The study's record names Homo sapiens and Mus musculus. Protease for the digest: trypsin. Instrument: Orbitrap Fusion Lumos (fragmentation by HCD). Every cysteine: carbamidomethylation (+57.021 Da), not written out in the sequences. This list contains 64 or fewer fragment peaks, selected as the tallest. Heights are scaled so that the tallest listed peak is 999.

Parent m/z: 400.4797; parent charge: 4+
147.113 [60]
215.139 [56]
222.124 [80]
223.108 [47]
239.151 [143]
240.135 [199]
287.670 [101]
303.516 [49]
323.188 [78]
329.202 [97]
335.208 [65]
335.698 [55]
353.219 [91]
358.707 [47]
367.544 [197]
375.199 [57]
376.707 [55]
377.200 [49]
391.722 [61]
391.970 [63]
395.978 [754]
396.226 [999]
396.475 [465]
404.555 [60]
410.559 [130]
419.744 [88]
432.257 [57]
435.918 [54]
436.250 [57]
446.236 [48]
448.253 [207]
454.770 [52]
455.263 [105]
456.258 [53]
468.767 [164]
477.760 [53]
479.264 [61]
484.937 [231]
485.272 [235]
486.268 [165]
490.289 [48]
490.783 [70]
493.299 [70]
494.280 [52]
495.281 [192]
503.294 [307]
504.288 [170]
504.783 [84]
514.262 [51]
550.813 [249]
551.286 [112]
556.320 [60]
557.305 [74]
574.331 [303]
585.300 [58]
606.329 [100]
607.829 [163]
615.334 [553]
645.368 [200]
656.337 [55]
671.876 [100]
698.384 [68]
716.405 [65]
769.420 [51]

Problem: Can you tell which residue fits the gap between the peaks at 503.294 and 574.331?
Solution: The gap equals 71.037 and corresponds to alanine (A), which has a residue mass of 71.037.

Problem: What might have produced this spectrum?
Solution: QKLEDRLAAAAREK 99%

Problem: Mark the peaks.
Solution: 147.113: y(1); 239.151: b(2)-H2O; 240.135: b(2)-NH3; 287.670: y(5)(2+); 323.188: y(6)(2+); 329.202: y(9)(3+); 353.219: b(3)-NH3; 358.707: y(7)(2+); 367.544: y(10)(3+); 376.707: b(6)-H2O(2+); 377.200: b(6)-NH3(2+); 395.978: prec-H2O(4+); 396.226: prec-NH3(4+); 396.475: prec-NH3(4+) iso1; 410.559: y(11)(3+); 432.257: y(3); 448.253: y(12)(3+); 456.258: internal DRLA; 468.767: b(8)-H2O(2+); 484.937: b(13)(3+); 485.272: b(13)(3+) iso1; 486.268: y(4)-NH3; 493.299: y(9)(2+); 503.294: y(4); 504.288: b(9)-H2O(2+); 504.783: b(9)-NH3(2+); 514.262: internal LEDR; 550.813: y(10)(2+); 556.320: y(5)-H2O; 557.305: y(5)-NH3; 574.331: y(5); 606.329: y(11)-H2O(2+); 615.334: y(11)(2+); 645.368: y(6); 671.876: y(12)(2+); 716.405: y(7)

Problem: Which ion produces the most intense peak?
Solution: Ion prec-NH3(4+) is the peak at m/z 396.226: the whole peptide after loss of ammonia.

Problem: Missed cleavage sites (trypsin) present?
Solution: 3 left uncut: after K2, R6 and R12.